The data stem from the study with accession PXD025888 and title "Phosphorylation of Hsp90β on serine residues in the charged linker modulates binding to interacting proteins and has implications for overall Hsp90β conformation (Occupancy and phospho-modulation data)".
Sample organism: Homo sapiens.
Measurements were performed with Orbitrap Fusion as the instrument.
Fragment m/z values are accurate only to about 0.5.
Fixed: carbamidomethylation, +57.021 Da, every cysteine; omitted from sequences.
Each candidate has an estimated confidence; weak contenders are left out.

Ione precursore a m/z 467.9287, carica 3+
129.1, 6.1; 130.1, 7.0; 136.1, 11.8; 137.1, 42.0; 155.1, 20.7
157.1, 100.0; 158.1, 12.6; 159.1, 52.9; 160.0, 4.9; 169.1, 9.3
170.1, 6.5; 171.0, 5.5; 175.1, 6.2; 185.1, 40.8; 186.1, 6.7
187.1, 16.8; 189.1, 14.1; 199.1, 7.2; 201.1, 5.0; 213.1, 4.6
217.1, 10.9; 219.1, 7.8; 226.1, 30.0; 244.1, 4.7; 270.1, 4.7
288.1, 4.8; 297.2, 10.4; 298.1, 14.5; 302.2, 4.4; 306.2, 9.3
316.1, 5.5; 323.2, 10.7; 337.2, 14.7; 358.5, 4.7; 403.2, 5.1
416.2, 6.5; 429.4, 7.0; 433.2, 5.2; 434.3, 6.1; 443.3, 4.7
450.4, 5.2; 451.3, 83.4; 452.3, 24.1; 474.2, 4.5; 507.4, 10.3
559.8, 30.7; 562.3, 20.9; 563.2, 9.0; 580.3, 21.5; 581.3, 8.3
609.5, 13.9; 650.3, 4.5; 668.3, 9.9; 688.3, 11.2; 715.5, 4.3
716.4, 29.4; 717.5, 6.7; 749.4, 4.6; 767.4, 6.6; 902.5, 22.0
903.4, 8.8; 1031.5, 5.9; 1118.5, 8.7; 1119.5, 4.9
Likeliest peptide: ALVSEWK[Label:13C(6)15N(2)]EPQAK[Label:13C(6)15N(2)], 99%
Modified residues: a heavy SILAC label on K7 and a heavy SILAC label on K12; Monoisotopic mass: 1400.7635 Da; Precursor mass error: +0.6 ppm; Share of listed intensity explained: 68%; Bond coverage: 8 of 11; Source protein: DNA damage-binding protein 1 (DDB1, Q16531); Protein positions: 485-496; Species: Homo sapiens; Neutral mass: 1400.764 Da; Residues whose order the peaks leave open: A1-L2, S4-E5, P9-Q10
Ions assigned:
157.1 → a_2
451.3 → y_4
159.1 → immonium W
137.1 → y_1-H2O
185.1 → b_2
559.8 → y_9^2
226.1 → y_2
716.4 → y_6
452.3 → y_4 iso1
902.5 → y_7
580.3 → y_5
562.3 → y_5-H2O
155.1 → y_1
337.2 → y_3-NH3
609.5 → y_10^2
507.4 → y_8-H2O^2
668.3 → b_6-H2O
903.4 → y_7 iso1
1118.5 → y_9
581.3 → y_5 iso1
717.5 → y_6 iso1
434.3 → y_4-NH3
433.2 → y_4-H2O
1119.5 → y_9 iso1